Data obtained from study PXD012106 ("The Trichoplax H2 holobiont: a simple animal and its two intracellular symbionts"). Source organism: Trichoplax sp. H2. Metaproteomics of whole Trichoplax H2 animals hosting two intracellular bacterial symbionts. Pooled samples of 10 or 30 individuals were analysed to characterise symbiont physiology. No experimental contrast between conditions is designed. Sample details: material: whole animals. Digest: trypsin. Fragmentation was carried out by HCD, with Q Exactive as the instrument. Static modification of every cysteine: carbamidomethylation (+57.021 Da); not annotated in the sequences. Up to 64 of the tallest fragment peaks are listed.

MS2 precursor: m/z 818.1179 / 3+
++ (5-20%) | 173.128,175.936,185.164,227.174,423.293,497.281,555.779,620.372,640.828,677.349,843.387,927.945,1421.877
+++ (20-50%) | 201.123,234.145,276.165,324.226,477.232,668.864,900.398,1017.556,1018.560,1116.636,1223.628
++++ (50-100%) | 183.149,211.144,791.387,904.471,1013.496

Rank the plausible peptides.
AIM[+15.9949]DPDLAGLPLLVLLNSIDQSK, high

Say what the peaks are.
173.128,int SI-CO
183.149,int LP-CO
201.123,int SI
211.144,int LP
227.174,int LL
234.145,y2
324.226,int LPL
423.293,int PLLV
477.232,y4
677.349,y6
791.387,y7
843.387,b8
900.398,b9
904.471,y8
1013.496,b10
1017.556,y9
1018.560,y9 M+1
1116.636,y10
1223.628,b12

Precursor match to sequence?
The error is +1.0 ppm, given a calculated m/z of 818.1171.

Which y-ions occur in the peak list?
y2, y4, y6, y7, y8, y9 and y10.

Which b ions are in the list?
b8, b9, b10 and b12.

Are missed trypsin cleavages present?
None were missed.